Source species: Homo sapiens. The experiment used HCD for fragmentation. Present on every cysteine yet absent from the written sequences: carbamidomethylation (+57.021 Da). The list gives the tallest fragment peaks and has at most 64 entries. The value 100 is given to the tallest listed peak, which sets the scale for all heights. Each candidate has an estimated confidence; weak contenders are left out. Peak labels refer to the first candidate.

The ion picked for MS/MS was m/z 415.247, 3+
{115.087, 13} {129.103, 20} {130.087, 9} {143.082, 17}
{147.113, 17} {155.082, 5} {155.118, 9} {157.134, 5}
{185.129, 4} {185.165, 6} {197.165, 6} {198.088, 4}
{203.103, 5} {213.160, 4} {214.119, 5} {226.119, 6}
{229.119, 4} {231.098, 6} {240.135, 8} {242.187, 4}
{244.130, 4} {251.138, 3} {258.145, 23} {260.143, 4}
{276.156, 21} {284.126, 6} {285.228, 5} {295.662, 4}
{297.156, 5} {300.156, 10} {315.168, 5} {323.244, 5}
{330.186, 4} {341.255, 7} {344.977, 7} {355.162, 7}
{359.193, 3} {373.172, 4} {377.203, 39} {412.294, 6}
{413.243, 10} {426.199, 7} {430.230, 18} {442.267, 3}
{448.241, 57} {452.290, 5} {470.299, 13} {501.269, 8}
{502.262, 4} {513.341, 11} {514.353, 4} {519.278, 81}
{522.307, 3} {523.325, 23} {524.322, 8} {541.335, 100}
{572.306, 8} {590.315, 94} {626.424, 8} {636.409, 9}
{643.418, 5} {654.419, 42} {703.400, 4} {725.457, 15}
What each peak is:
| m/z | ion |
|---|---|
| 147.113 | y1 +K |
| 276.156 | y2 +E |
| 377.203 | y3 +T |
| 448.241 | y4 +A |
| 519.278 | y5 +A |
| 260.143 | y5 2+ |
| 590.315 | y6 +A |
| 295.662 | y6 2+ |
| 703.400 | y7 +L |
| 242.187 | b2 +KL |
| 341.255 | b3 +V |
| 470.299 | b4 +E |
| 541.335 | b5 +A |
| 654.419 | b6 +L |
| 725.457 | b7 +A |
| 129.103 | y1-H2O |
| 130.087 | y1-NH3 |
| 258.145 | y2-H2O |
| 359.193 | y3-H2O |
| 430.230 | y4-H2O |
| 501.269 | y5-H2O |
| 251.138 | y5-H2O 2+ |
| 572.306 | y6-H2O |
| 323.244 | b3-H2O |
| 452.290 | b4-H2O |
| 523.325 | b5-H2O |
| 636.409 | b6-H2O |
| 513.341 | a5 |
| 626.424 | a6 |
| 115.087 | int. AA-CO |
| 143.082 | int. AA |
| 157.134 | int. AL-CO |
| 185.129 | int. AL |
| 185.165 | int. LV-CO |
| 203.103 | int. TE-CO |
| 213.160 | int. LV |
| 214.119 | int. AAA |
| 226.119 | int. AAT-H2O |
| 229.119 | int. VE |
| 231.098 | int. TE |
| 244.130 | int. AAT |
| 300.156 | int. VEA |
| 315.168 | int. AAAT |
| 373.172 | int. AATE |
| 413.243 | int. LVEA |
Putative IDs:
- KLVEALAAATEK [0.99]
PTMs: none | Theoretical neutral mass: 1242.7184 Da | Explained intensity: 88% | Cleavages seen: 10 of 11 | From protein: Tudor-interacting repair regulator protein (NUDT16L1, Q9BRJ7) | Observed mass: 1242.719 Da